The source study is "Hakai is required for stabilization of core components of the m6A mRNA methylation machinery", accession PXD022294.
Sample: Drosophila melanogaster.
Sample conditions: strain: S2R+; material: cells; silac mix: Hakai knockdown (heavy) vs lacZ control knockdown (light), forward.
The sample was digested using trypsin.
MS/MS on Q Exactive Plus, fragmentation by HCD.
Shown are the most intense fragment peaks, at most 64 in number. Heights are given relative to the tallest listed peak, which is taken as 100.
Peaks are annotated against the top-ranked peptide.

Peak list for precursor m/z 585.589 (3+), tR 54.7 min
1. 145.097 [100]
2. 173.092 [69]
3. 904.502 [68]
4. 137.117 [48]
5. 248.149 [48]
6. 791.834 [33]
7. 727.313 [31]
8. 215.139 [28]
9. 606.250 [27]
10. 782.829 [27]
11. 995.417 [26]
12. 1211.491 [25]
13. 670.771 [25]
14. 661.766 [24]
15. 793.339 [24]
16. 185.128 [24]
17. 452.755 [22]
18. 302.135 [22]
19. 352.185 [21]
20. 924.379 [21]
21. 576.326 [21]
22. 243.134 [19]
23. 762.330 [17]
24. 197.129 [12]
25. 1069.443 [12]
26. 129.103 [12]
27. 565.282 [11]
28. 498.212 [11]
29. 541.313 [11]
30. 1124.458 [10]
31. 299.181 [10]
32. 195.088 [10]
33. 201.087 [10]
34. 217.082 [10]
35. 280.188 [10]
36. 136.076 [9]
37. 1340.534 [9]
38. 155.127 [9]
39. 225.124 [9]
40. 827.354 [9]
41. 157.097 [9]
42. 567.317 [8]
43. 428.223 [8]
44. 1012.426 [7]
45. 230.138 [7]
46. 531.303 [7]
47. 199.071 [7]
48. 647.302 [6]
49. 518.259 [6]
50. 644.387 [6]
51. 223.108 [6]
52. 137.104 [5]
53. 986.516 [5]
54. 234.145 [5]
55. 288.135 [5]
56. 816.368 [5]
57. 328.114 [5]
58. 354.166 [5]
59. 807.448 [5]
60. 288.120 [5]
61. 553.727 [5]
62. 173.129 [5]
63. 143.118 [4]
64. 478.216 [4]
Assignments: 155.13 [y_1 +K[+8.0142]], 299.18 [y_3 +GS], 428.22 [y_4 +E], 565.28 [y_5 +H], 793.34 [y_6 +C[+125.0477]], 924.38 [y_7 +M], 995.42 [y_8 +A], 498.21 [y_8²⁺], 1124.46 [y_9 +E], 1211.49 [y_10 +S], 606.25 [y_10²⁺], 1340.53 [y_11 +E], 670.77 [y_11²⁺], 727.31 [y_12²⁺ +L], 791.83 [y_13²⁺ +E], 827.35 [y_14²⁺ +A], 173.09 [b_2 +TA], 302.14 [b_3 +E], 137.12 [y_1-H2O], 553.73 [y_9-H2O²⁺], 661.77 [y_11-H2O²⁺], 782.83 [y_13-H2O²⁺], 145.10 [a_2], 199.07 [int ES-H2O], 201.09 [int AE], 215.14 [int EL-CO], 217.08 [int ES], 225.12 [int EL-H2O], 243.13 [int EL], 288.12 [int SEA]
Hits: {"TAELESEAMC[+125.0477]HEGSK[+8.0142]": 0.99}
Modifications: N-ethylmaleimide on C10 and a heavy SILAC label on K15
Chemical formula: C64[13C]6H111N17[15N]2O29S2
Theoretical neutral mass: 1753.7379 Da
Matched intensity: 62%
Bond coverage: 13 of 14
Protein: Coronin (coro, A0A0B4KEJ7)
Taxon: Drosophila melanogaster
Precursor neutral mass: 1753.745 Da